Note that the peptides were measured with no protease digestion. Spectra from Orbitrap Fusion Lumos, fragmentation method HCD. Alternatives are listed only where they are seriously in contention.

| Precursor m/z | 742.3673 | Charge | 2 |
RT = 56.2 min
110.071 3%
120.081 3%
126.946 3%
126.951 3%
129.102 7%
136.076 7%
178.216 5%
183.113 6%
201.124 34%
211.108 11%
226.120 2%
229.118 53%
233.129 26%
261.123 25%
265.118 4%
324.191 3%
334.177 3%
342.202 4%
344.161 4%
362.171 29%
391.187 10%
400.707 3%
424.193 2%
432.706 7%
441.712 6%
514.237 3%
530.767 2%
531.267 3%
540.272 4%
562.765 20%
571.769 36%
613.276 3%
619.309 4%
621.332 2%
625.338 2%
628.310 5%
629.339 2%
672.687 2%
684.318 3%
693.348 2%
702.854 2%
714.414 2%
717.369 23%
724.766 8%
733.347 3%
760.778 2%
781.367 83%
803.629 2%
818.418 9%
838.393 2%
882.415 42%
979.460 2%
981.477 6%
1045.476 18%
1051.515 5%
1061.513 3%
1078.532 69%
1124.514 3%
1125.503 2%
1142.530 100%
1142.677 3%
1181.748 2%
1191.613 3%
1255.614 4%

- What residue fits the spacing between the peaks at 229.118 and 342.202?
  The residue matching the gap of 113.084 is leucine or isoleucine (L/I), residue mass 113.084.

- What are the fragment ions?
  613.276 is y4, 684.318 is y5 +A, 781.367 is y6 +P, 391.187 is y6^2, 882.415 is y7 +T, 441.712 is y7^2, 1045.476 is y8 +Y, 1142.530 is y9 +P, 571.769 is y9^2, 1255.614 is y10 +I, 628.310 is y10^2, 229.118 is b2 +EV, 342.202 is b3 +I, 717.369 is y6-CH4SO, 818.418 is y7-CH4SO, 432.706 is y7-H2O^2, 981.477 is y8-CH4SO, 514.237 is y8-H2O^2, 1078.532 is y9-CH4SO, 1124.514 is y9-H2O, 1125.503 is y9-NH3, 562.765 is y9-H2O^2, 1191.613 is y10-CH4SO, 619.309 is y10-H2O^2, 211.108 is b2-H2O, 324.191 is b3-H2O, 201.124 is a2, 233.129 is int. PY-CO, 261.123 is int. PY, 265.118 is int. YT, 344.161 is int. PYT-H2O, 362.171 is int. PYT, 136.076 is imm. Y

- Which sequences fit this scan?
  EVIPYTPAM[+15.9949]QRY 0.99

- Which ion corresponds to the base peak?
  Assignment for m/z 1142.530: y9, i.e. the last 9 residues (PYTPAMQRY), charge 1+.

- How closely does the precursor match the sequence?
  Theory gives m/z 742.3661; the error is then +1.6 ppm.

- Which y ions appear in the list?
  y4, y5, y6, y7, y8, y9 and y10.

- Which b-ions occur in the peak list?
  b2 and b3.